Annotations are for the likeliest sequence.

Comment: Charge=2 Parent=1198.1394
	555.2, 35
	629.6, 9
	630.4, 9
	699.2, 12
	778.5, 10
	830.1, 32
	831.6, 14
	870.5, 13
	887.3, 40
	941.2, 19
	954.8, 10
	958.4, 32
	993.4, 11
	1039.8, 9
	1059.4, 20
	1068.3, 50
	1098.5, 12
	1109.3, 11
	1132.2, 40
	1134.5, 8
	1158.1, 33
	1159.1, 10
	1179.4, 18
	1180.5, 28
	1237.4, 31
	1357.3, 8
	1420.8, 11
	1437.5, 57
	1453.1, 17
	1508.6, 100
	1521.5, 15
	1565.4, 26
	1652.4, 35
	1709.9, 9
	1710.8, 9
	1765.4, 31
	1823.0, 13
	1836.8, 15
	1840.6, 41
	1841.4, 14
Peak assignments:
y6	630.4
y8	830.1
y9	887.3
y10	958.4
y18	1840.6
b5	555.2
b11	1237.4
b13	1437.5
b14	1508.6
b15	1565.4
b16	1652.4
b18	1836.8
y10-NH3	941.2
y18 13C	1841.4
ID: AINQQPPFEVLSLAGSIADALQI
Posterior probability: 90%
Lower-ranked matches: none close
Error: -6.4 ppm
Intensity explained: 53%
Bond coverage: 8 of 22
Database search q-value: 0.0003
Protein match: Ribose-phosphate pyrophosphokinase 4 (Os02g0714600, Q6ZFT5)
Location: 303-325
Protein's organism: Oryza sativa
Measured neutral mass: 2394.264 Da
Residues the ladder does not order: A1-Q5, P6-L11, S12-L13, D19-I23

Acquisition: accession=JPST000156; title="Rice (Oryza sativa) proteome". Organism of origin: Oryza sativa. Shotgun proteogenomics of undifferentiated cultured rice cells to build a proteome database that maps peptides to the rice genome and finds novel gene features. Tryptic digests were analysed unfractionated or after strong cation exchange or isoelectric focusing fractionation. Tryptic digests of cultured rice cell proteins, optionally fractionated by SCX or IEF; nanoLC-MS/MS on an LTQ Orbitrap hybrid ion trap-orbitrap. Sample details: material: undifferentiated cultured cells; extract: tryptic digest; fraction: IEF fraction 1. Peptides were produced with trypsin as the protease. The instrument in this experiment was LTQ Orbitrap. Fragment tolerance: 0.5 m/z.